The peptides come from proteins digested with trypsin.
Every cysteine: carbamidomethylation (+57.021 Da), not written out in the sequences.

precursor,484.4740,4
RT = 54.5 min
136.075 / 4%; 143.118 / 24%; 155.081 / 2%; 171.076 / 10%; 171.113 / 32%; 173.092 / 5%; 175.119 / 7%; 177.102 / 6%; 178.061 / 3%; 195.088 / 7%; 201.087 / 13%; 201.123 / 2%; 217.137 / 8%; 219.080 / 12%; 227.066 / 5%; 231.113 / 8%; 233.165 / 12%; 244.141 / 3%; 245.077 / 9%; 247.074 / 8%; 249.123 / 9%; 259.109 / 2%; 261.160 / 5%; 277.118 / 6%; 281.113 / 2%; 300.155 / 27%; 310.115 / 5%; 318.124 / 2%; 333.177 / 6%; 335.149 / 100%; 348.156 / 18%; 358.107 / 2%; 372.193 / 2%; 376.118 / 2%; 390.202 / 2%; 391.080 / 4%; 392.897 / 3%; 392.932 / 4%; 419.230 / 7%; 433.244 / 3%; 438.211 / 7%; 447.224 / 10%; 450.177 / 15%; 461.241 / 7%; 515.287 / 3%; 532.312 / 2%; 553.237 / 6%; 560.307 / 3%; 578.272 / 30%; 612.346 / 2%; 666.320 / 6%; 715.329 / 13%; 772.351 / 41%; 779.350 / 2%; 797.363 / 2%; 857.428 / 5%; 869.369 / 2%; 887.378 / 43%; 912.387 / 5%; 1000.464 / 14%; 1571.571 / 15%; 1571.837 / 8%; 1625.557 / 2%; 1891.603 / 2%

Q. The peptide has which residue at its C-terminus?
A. R (arginine).

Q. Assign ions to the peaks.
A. y_1 +R at 175.119 | y_2 +C at 335.149 | y_3 +D at 450.177 | y_4 +K at 578.272 | y_5 +H at 715.329 | y_6 +G at 772.351 | y_7 +D at 887.378 | y_8 +I at 1000.464 | b_2 +VA at 171.113 | b_3 +E at 300.155 | b_4 +F at 447.224 | b_5 +L at 560.307 | y_2-NH3 at 318.124 | y_7-H2O at 869.369 | a_2 at 143.118 | a_4 at 419.230 | a_5 at 532.312 | int AE-CO at 173.092 | int GH at 195.088 | int AE at 201.087 | int DM-CO at 219.080 | int ED-H2O at 227.066 | int FL-CO at 233.165 | int ED at 245.077 | int DM at 247.074 | int EF-CO at 249.123 | int EF-H2O at 259.109 | int FL at 261.160 | int EF at 277.118 | int DGH at 310.115 | int AEF at 348.156 | int EDM-H2O at 358.107 | int EFL-H2O at 372.193 | int EDM at 376.118 | int EFL at 390.202 | int DGHK at 438.211 | int AEFL at 461.241

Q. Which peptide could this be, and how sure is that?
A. VAEFLEDMIDGHKDCR
Confidence in the match: 99%
Not ruled out: none close